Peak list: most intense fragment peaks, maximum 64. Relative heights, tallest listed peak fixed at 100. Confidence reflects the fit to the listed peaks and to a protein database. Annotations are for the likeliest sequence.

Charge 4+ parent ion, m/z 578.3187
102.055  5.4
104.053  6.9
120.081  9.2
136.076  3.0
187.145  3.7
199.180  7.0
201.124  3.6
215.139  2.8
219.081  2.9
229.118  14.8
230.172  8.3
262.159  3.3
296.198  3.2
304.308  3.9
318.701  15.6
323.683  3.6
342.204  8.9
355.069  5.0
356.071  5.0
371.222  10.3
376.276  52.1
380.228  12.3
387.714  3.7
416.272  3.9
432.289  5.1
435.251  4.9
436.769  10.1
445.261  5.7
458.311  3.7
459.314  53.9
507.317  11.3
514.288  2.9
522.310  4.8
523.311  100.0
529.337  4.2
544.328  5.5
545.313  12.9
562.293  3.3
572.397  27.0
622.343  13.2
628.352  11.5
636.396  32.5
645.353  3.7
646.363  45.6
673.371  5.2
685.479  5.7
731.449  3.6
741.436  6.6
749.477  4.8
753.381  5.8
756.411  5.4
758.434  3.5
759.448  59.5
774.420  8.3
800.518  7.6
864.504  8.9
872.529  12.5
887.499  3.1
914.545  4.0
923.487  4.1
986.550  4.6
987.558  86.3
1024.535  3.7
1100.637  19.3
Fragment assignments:
* 376.276 = y1 +K[+229.1629]
* 507.317 = y2 +M
* 622.343 = y3 +D
* 753.381 = y4 +M
* 923.487 = y6 +GL
* 1024.535 = y7 +T
* 445.261 = b2 +[+229.1629]-SQ
* 544.328 = b3 +V
* 673.371 = b4 +E
* 774.420 = b5 +T
* 887.499 = b6 +L
* 756.411 = b5-H2O
* 102.055 = imm(E)
* 104.053 = imm(M)
* 230.172 = cleaved tag
Match: [+229.1629]-SQVETLASQLTGLMDMK[+229.1629]
Match confidence: near certain, 99%
PTMs: a TMT 6/10/11-plex tag on the N-terminus and a TMT 6/10/11-plex tag on K17
Elemental formula: C93[13C]8H174N22[15N]2O32S2
Theoretical neutral mass: 2309.2376 Da
Precursor error: +3.5 ppm
Matched intensity: 18%
Source protein: Sortilin-related receptor (Sorl1, P0DSP1)
Residues: 992-1008
Precursor neutral mass: 2309.246 Da

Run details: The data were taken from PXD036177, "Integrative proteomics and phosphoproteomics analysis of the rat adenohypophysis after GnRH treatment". Sample origin: Rattus norvegicus. Conditions of this sample: material: adenohypophysis; multiplexed conditions: negative control and GnRH (gonadorelin) treated. Enzyme used for proteolysis: trypsin. Recorded with HCD fragmentation (instrument: Q Exactive HF).